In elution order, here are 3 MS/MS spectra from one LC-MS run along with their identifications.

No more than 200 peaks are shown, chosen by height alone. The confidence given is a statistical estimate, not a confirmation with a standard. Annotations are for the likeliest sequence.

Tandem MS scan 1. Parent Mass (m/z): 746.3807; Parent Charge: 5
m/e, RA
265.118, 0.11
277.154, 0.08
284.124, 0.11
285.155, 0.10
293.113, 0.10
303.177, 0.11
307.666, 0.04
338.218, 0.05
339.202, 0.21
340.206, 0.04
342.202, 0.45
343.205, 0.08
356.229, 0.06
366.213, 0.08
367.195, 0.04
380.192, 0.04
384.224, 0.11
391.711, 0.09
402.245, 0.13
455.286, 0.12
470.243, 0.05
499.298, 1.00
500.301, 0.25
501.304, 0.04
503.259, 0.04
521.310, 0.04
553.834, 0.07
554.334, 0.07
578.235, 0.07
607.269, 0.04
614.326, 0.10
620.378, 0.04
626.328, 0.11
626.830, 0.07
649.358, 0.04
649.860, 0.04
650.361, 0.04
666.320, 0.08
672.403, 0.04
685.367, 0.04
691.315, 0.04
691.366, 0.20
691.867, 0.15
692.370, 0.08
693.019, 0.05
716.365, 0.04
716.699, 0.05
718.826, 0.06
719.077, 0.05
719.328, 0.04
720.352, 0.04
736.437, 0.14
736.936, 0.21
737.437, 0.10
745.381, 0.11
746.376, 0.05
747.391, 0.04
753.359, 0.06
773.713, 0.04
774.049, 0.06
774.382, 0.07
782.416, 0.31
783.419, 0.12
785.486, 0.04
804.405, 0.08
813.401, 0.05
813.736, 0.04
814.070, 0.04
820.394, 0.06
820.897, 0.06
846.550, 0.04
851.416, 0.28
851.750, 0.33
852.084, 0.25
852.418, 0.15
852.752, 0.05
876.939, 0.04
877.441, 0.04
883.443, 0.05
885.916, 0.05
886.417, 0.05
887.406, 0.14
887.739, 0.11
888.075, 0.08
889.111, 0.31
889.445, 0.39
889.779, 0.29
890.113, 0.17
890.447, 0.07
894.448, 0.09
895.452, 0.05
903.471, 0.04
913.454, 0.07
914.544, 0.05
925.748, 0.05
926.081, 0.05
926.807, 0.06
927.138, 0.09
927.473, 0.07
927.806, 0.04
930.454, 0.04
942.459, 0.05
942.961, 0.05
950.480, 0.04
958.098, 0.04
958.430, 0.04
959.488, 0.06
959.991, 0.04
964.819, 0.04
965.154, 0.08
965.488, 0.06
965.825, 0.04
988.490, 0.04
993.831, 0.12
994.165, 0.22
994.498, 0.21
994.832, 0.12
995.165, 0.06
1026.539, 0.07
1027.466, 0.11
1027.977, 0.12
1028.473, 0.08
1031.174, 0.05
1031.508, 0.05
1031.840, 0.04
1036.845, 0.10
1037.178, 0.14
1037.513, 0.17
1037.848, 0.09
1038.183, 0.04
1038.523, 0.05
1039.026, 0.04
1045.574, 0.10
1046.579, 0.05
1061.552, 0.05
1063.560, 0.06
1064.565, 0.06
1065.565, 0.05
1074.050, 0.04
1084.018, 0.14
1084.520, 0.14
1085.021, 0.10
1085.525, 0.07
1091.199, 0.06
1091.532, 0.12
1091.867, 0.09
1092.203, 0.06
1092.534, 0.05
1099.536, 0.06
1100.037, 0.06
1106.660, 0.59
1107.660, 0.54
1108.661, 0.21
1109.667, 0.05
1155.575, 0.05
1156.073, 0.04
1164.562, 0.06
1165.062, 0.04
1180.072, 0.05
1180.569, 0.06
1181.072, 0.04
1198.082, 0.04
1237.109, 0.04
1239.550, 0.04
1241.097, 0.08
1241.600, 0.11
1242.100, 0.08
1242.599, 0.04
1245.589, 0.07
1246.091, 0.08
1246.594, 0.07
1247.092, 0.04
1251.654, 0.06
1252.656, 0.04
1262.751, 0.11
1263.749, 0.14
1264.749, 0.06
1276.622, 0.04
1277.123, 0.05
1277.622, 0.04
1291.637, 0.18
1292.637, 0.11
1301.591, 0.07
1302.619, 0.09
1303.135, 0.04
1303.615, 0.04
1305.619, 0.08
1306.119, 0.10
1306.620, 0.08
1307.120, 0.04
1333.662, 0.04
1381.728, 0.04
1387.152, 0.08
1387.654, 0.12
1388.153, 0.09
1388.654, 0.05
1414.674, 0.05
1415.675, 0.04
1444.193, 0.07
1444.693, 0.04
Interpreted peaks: 284.124 -> PAD internal; 303.177 -> y2; 307.666 -> y5++; 339.202 -> PQL internal; 340.206 -> PQL internal M+1; 342.202 -> b3; 343.205 -> b3 M+1; 391.711 -> y7++; 402.245 -> y3; 455.286 -> b4; 470.243 -> PQLM internal; 499.298 -> y4; 500.301 -> y4 M+1; 501.304 -> y4 M+2; 614.326 -> y5; 626.328 -> y11++; 626.830 -> y11++ M+1; 685.367 -> y6; 782.416 -> y7; 783.419 -> y7 M+1; 813.401 -> y20+++; 813.736 -> y20+++ M+1; 814.070 -> y20+++ M+2; 851.416 -> y21+++; 851.750 -> y21+++ M+1; 852.084 -> y21+++ M+2; 852.418 -> y21+++ M+3; 889.111 -> y22+++; 889.445 -> y22+++ M+1; 889.779 -> y22+++ M+2; 890.113 -> y22+++ M+3; 913.454 -> y8; 926.807 -> y23+++; 927.138 -> y23+++ M+1; 927.473 -> y23+++ M+2; 927.806 -> y23+++ M+3; 930.454 -> b8-H2O; 950.480 -> y16-H2O++; 959.488 -> y16++; 959.991 -> y16++ M+1; 964.819 -> y24+++; 965.154 -> y24+++ M+1; 965.488 -> y24+++ M+2; 965.825 -> y24+++ M+3; 993.831 -> y25+++; 994.165 -> y25+++ M+1; 994.498 -> y25+++ M+2; 994.832 -> y25+++ M+3; 1026.539 -> y9; 1036.845 -> y26+++; 1037.178 -> y26+++ M+1; 1037.513 -> y26+++ M+2; 1037.848 -> y26+++ M+3; 1061.552 -> b9; 1091.199 -> y27+++; 1091.532 -> y27+++ M+1; 1091.867 -> y27+++ M+2; 1092.203 -> y27+++ M+3; 1251.654 -> y11; 1252.656 -> y11 M+1; 1276.622 -> y21++; 1277.123 -> y21++ M+1; 1277.622 -> y21++ M+2
First choice: DLILYESNIINEYIDERFPHPQLMPADPVQR as its M+2 isotope
Match probability: 0.99
Modified residues: none; Elemental formula: C168H257N43O51S; Monoisotopic mass: 3724.8559 Da; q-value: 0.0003; Protein match: Glutathione S-transferase (sspA, Q0K6A8); Protein's organism: Cupriavidus necator

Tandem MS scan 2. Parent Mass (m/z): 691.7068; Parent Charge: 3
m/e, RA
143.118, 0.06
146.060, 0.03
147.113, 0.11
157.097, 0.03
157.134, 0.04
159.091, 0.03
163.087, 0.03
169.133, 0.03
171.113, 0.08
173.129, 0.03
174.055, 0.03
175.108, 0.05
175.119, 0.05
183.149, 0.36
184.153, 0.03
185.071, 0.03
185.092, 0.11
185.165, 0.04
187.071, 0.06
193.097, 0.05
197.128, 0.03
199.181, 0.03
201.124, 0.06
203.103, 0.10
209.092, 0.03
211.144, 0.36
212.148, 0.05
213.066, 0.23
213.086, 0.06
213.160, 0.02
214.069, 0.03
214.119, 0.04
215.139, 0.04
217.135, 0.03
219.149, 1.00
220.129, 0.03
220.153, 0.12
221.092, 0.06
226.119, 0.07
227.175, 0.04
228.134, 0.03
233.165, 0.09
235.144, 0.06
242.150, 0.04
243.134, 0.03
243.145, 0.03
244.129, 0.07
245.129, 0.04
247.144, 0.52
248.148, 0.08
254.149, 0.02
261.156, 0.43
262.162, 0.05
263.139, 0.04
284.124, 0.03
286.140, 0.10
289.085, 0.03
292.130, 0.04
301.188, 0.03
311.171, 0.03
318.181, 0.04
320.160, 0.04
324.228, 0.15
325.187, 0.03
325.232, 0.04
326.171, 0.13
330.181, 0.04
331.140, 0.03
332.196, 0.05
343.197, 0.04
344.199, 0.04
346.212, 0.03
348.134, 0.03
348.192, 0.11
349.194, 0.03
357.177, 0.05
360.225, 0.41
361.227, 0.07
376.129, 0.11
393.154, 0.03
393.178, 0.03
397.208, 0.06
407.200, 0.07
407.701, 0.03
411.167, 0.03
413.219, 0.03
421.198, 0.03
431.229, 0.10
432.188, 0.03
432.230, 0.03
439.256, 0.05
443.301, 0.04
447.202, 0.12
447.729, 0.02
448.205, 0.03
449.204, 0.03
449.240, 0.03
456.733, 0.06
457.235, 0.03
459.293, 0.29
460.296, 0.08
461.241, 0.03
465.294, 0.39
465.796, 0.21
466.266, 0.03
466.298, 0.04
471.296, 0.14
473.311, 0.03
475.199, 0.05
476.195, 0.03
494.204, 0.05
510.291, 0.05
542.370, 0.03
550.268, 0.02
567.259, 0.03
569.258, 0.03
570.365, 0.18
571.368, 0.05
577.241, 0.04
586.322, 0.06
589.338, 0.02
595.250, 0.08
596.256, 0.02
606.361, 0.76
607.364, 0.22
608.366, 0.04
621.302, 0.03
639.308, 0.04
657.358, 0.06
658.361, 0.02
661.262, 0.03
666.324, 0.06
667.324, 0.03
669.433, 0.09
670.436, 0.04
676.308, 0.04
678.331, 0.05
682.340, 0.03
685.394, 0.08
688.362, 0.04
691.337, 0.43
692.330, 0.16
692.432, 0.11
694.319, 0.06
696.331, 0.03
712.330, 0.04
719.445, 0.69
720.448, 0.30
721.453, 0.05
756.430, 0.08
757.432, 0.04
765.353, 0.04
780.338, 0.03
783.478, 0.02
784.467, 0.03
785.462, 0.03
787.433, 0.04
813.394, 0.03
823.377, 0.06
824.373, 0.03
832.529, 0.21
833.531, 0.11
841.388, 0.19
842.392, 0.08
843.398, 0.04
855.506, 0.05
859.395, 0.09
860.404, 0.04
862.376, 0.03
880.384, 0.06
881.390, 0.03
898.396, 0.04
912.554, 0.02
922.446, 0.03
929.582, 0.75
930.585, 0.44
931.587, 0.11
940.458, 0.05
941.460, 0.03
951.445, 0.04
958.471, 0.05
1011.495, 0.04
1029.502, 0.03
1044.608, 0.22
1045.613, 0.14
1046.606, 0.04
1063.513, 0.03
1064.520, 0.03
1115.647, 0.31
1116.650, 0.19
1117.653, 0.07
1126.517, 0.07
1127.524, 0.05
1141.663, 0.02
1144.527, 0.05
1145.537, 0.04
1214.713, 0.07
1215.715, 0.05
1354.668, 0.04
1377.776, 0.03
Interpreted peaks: 143.118 -> VA-CO internal; 147.113 -> y1; 159.091 -> imm(W); 171.113 -> VA internal; 173.129 -> VT-CO internal; 175.108 -> TT-CO internal; 183.149 -> PL-CO internal; 184.153 -> PL-CO internal M+1; 185.092 -> DP-CO internal; 187.071 -> AD internal; 193.097 -> GY-CO internal; 199.181 -> LI-CO internal; 201.124 -> VT internal; 203.103 -> TT internal; 211.144 -> PL internal; 212.148 -> PL internal M+1; 213.086 -> DP internal; 214.119 -> VN internal; 219.149 -> a2; 220.153 -> a2 M+1; 221.092 -> GY internal; 227.175 -> LI internal; 235.144 -> YV-CO internal; 243.145 -> y2-H2O; 244.129 -> y2-NH3; 247.144 -> b2; 248.148 -> b2 M+1; 261.156 -> y2; 262.162 -> y2 M+1; 263.139 -> YV internal; 284.124 -> ADP internal; 286.140 -> VAD internal; 292.130 -> TW(kyn) internal; 320.160 -> GYV internal; 324.228 -> PLI internal; 325.232 -> PLI internal M+1; 326.171 -> DPL internal; 330.181 -> b3-H2O; 343.197 -> y3-NH3; 346.212 -> FVV internal; 348.192 -> b3; 349.194 -> b3 M+1; 360.225 -> y3; 361.227 -> y3 M+1; 393.178 -> TTW(kyn) internal; 397.208 -> ADPL internal; 411.167 -> W(kyn)GY internal; 431.229 -> b4-H2O; 432.230 -> b4-H2O M+1; 439.256 -> DPLI internal; 449.204 -> YVAD internal; 449.240 -> b4; 459.293 -> y4; 460.296 -> y4 M+1; 465.294 -> y8++; 465.796 -> y8++ M+1; 466.298 -> y8++ M+2; 471.296 -> PLIF internal; 473.311 -> LIFV internal; 570.365 -> PLIFV internal; 571.368 -> PLIFV internal M+1; 589.338 -> y5-NH3; 606.361 -> y5; 607.364 -> y5 M+1; 608.366 -> y5 M+2; 621.302 -> b5-H2O; 639.308 -> b5; 669.433 -> PLIFVV internal; 670.436 -> PLIFVV internal M+1; 678.331 -> b6-H2O; 696.331 -> b6; 719.445 -> y6; 720.448 -> y6 M+1; 721.453 -> y6 M+2; 832.529 -> y7; 833.531 -> y7 M+1; 841.388 -> b7-H2O; 842.392 -> b7-H2O M+1; 843.398 -> b7-H2O M+2; 859.395 -> b7; 860.404 -> b7 M+1; 912.554 -> y8-NH3; 929.582 -> y8; 930.585 -> y8 M+1; 931.587 -> y8 M+2; 940.458 -> b8-H2O; 941.460 -> b8-H2O M+1; 958.471 -> b8; 1011.495 -> b9-H2O; 1029.502 -> b9; 1044.608 -> y9; 1045.613 -> y9 M+1; 1115.647 -> y10; 1116.650 -> y10 M+1; 1117.653 -> y10 M+2; 1126.517 -> b10-H2O; 1127.524 -> b10-H2O M+1; 1144.527 -> b10; 1145.537 -> b10 M+1; 1214.713 -> y11; 1215.715 -> y11 M+1; 1354.668 -> b12; 1377.776 -> y12
First choice: FVTTW(kyn)GYVADPLIFVVNK
Match probability: 0.90
Modified residues: oxidation to kynurenine on W5; Elemental formula: C101H149N21O26; Monoisotopic mass: 2072.0983 Da; Precursor mass error: +0.1 ppm; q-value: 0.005; Protein match: DctP family TRAP transporter solute-binding subunit (H16_A1328, Q0KC03); Protein's organism: Cupriavidus necator

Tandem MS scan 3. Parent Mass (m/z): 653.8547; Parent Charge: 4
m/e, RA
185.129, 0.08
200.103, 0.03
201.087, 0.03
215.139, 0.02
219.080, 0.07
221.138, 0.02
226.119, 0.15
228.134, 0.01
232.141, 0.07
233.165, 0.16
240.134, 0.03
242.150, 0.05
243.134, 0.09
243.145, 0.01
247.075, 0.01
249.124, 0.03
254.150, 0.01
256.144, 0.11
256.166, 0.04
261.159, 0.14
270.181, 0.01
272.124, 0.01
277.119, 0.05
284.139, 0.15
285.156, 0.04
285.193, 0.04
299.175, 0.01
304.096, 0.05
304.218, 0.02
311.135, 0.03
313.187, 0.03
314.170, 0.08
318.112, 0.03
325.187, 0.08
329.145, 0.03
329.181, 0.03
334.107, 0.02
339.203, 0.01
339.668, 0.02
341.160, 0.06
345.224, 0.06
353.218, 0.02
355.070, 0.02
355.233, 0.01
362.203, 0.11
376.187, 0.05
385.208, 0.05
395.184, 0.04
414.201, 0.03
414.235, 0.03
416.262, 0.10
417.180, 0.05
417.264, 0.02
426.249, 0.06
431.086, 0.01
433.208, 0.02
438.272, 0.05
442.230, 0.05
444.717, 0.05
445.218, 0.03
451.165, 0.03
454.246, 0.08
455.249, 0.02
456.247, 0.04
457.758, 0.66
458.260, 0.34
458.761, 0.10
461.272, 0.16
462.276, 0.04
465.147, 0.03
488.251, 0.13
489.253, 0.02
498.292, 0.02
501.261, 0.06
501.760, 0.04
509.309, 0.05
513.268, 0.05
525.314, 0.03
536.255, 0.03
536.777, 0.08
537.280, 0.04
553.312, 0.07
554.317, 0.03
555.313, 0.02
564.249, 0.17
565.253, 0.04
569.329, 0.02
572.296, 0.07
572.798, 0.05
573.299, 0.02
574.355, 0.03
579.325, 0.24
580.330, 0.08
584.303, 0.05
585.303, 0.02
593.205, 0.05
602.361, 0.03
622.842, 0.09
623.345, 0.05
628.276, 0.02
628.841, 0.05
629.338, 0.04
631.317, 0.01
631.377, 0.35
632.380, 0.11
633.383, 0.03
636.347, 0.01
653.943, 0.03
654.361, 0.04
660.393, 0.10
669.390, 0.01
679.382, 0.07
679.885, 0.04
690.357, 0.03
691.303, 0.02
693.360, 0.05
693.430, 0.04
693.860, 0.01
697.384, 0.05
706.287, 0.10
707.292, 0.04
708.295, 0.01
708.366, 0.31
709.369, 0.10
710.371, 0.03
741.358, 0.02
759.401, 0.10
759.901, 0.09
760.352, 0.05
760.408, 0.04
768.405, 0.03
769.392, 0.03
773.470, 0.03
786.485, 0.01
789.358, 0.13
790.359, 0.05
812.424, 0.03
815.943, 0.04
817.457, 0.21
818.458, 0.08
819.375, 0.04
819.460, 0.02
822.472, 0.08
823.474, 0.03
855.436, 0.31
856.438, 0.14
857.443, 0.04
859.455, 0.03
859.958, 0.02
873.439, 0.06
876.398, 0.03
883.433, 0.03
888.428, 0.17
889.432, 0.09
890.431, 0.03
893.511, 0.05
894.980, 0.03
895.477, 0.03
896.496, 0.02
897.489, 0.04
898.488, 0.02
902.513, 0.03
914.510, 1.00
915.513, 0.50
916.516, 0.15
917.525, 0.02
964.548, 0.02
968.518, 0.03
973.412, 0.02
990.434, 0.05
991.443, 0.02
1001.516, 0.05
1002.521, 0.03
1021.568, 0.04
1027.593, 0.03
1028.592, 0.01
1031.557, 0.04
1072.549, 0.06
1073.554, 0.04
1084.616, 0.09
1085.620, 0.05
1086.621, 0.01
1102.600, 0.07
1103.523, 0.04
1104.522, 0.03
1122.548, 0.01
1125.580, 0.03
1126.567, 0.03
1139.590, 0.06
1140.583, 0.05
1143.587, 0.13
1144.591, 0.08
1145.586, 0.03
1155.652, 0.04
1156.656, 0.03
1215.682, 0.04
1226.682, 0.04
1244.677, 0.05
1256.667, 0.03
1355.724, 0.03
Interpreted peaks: 185.129 -> LA internal; 200.103 -> AAG internal; 201.087 -> EA internal; 215.139 -> LE-CO internal; 226.119 -> PQ internal; 228.134 -> QV internal; 233.165 -> a2; 242.150 -> AGI internal; 243.134 -> LE internal; 243.145 -> y2-H2O; 256.144 -> PW-CO internal; 256.166 -> LAA internal; 261.159 -> b2; 270.181 -> GIV internal; 272.124 -> EAA internal; 284.139 -> PW internal; 304.096 -> DGM internal; 313.187 -> AAGI internal; 314.170 -> ALE internal; 325.187 -> PQV internal; 329.145 -> EAAG internal; 339.203 -> AGIP internal; 341.160 -> PWG internal; 355.233 -> VLAA internal; 362.203 -> y3; 376.187 -> b3; 385.208 -> AALE internal; 433.208 -> b4; 438.272 -> PQVL internal; 451.165 -> FDGM internal; 454.246 -> GIPW internal; 455.249 -> GIPW internal M+1; 457.758 -> y8++; 458.260 -> y8++ M+1; 458.761 -> y8++ M+2; 461.272 -> y4; 462.276 -> y4 M+1; 509.309 -> PQVLA internal; 536.255 -> a5; 553.312 -> PWGIV internal; 554.317 -> PWGIV internal M+1; 564.249 -> b5; 565.253 -> b5 M+1; 569.329 -> y11-H2O++; 574.355 -> y5; 631.377 -> y6; 632.380 -> y6 M+1; 633.383 -> y6 M+2; 654.361 -> PWGIVT internal; 789.358 -> b7; 790.359 -> b7 M+1; 817.457 -> y7; 818.458 -> y7 M+1; 819.460 -> y7 M+2; 888.428 -> b8; 889.432 -> b8 M+1; 890.431 -> b8 M+2; 896.496 -> y8-H2O; 897.489 -> y8-NH3; 898.488 -> y8-NH3 M+1; 914.510 -> y8; 915.513 -> y8 M+1; 916.516 -> y8 M+2; 917.525 -> y8 M+3; 1001.516 -> b9; 1002.521 -> b9 M+1; 1027.593 -> y9; 1028.592 -> y9 M+1; 1072.549 -> b10; 1073.554 -> b10 M+1; 1084.616 -> y10; 1085.620 -> y10 M+1; 1086.621 -> y10 M+2; 1125.580 -> b11-H2O; 1126.567 -> b11-NH3; 1143.587 -> b11; 1144.591 -> b11 M+1; 1145.586 -> b11 M+2; 1155.652 -> y11; 1156.656 -> y11 M+1; 1226.682 -> y12; 1256.667 -> b12; 1355.724 -> y13
First choice: LFDGMPQVLAALEAAGIPWGIVTNK as its M+1 isotope
Match probability: 0.99
Modified residues: none; Elemental formula: C121H191N29O33S; Monoisotopic mass: 2610.3880 Da; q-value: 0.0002

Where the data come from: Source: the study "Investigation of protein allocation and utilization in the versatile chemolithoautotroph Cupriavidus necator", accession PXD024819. Derived from Cupriavidus necator H16. The study asks how the chemolithoautotroph Cupriavidus necator H16 allocates its proteome across growth conditions. Cells were grown in chemostats limited by fructose, formate, succinate or ammonium, with the dilution (growth) rate raised stepwise from 0.05 to 0.25 per hour. Steady-state proteomes were quantified label-free and used to constrain a resource balance analysis model. The protease here was trypsin. Fragmentation was carried out by HCD, with Q Exactive HF as the instrument.